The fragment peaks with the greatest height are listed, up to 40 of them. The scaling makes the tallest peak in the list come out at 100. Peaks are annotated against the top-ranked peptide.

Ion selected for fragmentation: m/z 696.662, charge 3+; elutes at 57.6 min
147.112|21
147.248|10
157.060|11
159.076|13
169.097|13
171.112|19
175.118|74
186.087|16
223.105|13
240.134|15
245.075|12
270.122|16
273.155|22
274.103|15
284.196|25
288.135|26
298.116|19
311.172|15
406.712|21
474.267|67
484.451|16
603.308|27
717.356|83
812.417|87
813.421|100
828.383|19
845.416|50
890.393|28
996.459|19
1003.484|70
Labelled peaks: 175.118 y1 | 474.267 y4 | 603.308 y5 | 717.356 y6 | 845.416 y7 | 1003.484 y9 | 828.383 y7-NH3 | 298.116 b2-H2O | 996.459 b11-H2O | 288.135 a2 | 159.076 internal-AS | 186.087 internal-GGA | 273.155 internal-GSK
Match: EWGSKPGSGGAASAQNEAIDR (90%)
Modifications: none; Chemical formula: C86H134N28O33; Share of listed intensity explained: 54%; Residues whose order the peaks leave open: E1-A12, S13-A14, A18-D20

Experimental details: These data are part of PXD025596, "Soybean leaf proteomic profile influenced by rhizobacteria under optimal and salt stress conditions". Sample organism: Glycine max. Experimental condition: material: leaf; setting: growth chamber, vermiculite; time: 28 days after planting. Digestion was done with trypsin. Instrument for these spectra: Q Exactive HF.